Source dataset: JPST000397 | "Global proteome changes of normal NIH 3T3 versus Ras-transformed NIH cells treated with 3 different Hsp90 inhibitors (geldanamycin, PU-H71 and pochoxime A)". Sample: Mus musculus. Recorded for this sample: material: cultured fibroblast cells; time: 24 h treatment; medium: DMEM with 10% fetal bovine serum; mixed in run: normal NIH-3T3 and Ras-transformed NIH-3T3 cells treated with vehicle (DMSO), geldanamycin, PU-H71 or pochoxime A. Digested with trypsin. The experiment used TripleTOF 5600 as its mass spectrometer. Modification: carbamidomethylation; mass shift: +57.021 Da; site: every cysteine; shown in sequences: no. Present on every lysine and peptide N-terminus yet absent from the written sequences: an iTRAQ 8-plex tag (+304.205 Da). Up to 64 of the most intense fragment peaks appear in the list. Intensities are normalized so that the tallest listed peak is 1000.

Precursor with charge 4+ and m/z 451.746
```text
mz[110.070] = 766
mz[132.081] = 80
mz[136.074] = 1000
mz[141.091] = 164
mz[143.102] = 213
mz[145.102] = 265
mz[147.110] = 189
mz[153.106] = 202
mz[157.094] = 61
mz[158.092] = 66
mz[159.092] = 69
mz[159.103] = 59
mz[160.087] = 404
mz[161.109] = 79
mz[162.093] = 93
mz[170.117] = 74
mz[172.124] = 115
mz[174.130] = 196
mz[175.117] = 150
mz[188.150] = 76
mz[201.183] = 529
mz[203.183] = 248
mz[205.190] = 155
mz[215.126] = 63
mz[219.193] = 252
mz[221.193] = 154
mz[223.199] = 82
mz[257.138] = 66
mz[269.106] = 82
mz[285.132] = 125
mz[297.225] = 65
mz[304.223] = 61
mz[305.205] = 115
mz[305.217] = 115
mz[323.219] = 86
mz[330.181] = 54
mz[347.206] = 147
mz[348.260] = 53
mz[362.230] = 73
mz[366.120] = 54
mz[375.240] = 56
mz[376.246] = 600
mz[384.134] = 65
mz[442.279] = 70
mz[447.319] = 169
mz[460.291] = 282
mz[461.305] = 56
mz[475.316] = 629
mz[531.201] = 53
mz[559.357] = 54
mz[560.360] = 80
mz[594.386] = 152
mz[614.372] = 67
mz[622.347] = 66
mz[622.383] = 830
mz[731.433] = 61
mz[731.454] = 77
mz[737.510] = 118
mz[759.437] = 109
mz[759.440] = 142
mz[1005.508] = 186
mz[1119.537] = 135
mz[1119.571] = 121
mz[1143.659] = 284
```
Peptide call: AVFHMDNAYK
Probability correct: 99%
Could also be: none close
Chemical formula: C68[13C]14H126N20[15N]2O21S; Theoretical neutral mass: 1802.9599 Da; Share of listed intensity explained: 45%; Cleavages seen: 7 of 9; Protein: Xanthine dehydrogenase/oxidase (Xdh, Q00519); Species: Mus musculus; Neutral mass: 1802.955 Da; Residues whose order the peaks leave open: M5-D6, Y9-K10
Fragment annotation:
* 136.07 = imm. Y
* 622.38 = b3
* 110.07 = imm. H
* 475.32 = b2
* 376.25 = b1
* 1005.51 = b6
* 447.32 = a2
* 594.39 = a3
* 759.44 = b4
* 285.13 = internal-FH
* 1119.57 = b7
* 269.11 = internal-HM
* 614.37 = y2
* 257.14 = internal-FH-CO
* 384.13 = internal-HMD
* 531.20 = internal-FHMD
* 348.26 = a1